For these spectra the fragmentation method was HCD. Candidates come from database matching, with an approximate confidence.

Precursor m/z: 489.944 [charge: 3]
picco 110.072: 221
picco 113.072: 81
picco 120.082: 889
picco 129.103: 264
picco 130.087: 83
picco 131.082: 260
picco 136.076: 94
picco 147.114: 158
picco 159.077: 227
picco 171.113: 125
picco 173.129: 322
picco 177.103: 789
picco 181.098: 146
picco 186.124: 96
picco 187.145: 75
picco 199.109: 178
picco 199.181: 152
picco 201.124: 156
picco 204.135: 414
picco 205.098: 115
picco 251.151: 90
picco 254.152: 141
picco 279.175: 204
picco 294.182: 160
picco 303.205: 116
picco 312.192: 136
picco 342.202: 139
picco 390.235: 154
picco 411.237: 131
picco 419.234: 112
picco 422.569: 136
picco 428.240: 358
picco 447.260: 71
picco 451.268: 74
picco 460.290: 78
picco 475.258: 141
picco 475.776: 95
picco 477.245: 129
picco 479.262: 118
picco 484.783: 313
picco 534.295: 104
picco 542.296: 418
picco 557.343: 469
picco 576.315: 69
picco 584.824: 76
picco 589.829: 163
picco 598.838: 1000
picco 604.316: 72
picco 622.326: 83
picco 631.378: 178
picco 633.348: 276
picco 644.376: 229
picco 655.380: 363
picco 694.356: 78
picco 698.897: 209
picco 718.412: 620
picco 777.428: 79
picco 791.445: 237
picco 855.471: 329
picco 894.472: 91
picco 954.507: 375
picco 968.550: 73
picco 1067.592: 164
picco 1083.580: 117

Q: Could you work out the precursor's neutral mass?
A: Subtract 1.00728 from the m/z and multiply the result by 3: 1466.810 Da.

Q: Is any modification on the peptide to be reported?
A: No, none.

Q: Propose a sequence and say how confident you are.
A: ASILDLHSGALSVGK [high]

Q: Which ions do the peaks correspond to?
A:
598.838: y12(2+)
718.412: y8
542.296: y11(2+)
204.135: y2
655.380: y13(2+)
428.240: y9(2+)
855.471: y9
173.129: SI-CO internal
484.783: y10(2+)
129.103: y1-H2O
131.082: a2
159.077: b2
110.072: imm H
698.897: y14(2+)
631.378: y7
589.829: y12-H2O(2+)
147.114: y1
201.124: SI internal
390.235: y4
254.152: b3-H2O
342.202: ILD internal
479.262: LDLH internal
1083.580: y11
303.205: y3
186.124: y2-H2O
475.776: y10-H2O(2+)
894.472: b9
251.151: LH internal
130.087: y1-NH3
968.550: y10

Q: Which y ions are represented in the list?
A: y1, y2, y3, y4, y7, y8, y9, y10, y11, y12, y13 and y14.

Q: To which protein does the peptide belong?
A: 2-oxoglutarate and iron-dependent oxygenase domain-containing protein 3 (OGFOD3, Q6PK18), residues 142 to 156.

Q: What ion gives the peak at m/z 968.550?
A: Ion y10 is the peak at m/z 968.550: the last 10 residues (LHSGALSVGK), charge 1+.

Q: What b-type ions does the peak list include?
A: b2 and b9.